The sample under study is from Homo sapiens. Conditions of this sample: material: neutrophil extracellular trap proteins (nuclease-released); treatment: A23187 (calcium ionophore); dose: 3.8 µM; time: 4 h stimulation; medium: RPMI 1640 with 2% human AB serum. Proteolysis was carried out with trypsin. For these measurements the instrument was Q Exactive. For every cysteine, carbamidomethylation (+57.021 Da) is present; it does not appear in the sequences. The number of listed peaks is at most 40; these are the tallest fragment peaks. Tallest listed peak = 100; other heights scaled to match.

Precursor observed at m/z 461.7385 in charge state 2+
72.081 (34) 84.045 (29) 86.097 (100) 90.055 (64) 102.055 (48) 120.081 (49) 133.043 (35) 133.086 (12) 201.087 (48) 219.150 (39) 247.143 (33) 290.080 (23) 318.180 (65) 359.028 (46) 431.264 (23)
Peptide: FVALICEA [high, 98%]
Modifications: only the fixed ones
Precursor error: -0.6 ppm
Cleavages seen: 4 of 7
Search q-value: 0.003
From protein: Coronin-1A (CORO1A, P31146)
Location: 46-53
Species: Homo sapiens
Measured neutral mass: 921.462 Da
Specificity: one end was not made by the enzyme
Fragment ions:
  72.081 V immonium
  84.045 E-H2O immonium
  86.097 L/I immonium
  90.055 y1
  102.055 E immonium
  120.081 F immonium
  133.043 C(cam) immonium
  201.087 y2-H2O
  219.150 a2
  247.143 b2
  290.080 int CE
  318.180 b3
  431.264 b4